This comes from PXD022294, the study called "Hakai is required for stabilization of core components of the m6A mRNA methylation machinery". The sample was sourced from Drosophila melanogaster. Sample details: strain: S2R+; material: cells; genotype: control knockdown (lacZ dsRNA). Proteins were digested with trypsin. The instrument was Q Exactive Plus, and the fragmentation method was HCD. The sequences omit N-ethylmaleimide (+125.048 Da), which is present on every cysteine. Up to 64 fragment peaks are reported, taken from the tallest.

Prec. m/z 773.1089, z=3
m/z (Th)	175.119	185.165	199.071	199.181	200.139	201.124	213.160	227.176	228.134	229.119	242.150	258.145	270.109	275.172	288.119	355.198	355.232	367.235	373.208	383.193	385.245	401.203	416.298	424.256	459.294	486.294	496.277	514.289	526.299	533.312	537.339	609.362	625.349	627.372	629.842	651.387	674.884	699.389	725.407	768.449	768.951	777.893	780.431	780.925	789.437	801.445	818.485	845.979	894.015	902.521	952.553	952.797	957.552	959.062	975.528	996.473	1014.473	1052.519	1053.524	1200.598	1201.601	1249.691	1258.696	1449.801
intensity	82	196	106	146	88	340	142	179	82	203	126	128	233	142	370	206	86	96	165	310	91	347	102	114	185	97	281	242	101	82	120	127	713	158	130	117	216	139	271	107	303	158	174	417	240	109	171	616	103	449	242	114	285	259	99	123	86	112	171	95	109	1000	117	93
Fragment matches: y2 (275.172); y4 (459.294); y7 (801.445); y9(2+) (526.299); y11 (1249.691); y11(2+) (625.349); y12(2+) (674.884); y13 (1449.801); y13(2+) (725.407); y14(2+) (789.437); y15(2+) (845.979); y16(2+) (902.521); y17(2+) (959.062); b3 (288.119); b4 (401.203); b5 (514.289); b6 (627.372); y2-17 (258.145); y14-18(2+) (780.431); y14-17(2+) (780.925); y16-17(2+) (894.015); b2-18 (199.071); b3-18 (270.109); b4-18 (383.193); b5-18 (496.277); b6-18 (609.362); a4 (373.208); a5 (486.294); LI-28 internal (199.181); QV-28 internal (200.139); TV internal (201.124); LI internal (227.176); QV internal (228.134); LQ internal (242.150); LLQ internal (355.232); SALI internal (385.245)
Proposed peptide: ESALILLQTVPTHIQVDAIQK
ID confidence: 0.99
Matched intensity: 69%
Bond coverage: 12 of 20
Neutral mass: 2316.305 Da
Residues the ladder does not order: E1-A3, P11-T12, H13-I14, Q15-D17, A18-I19, Q20-K21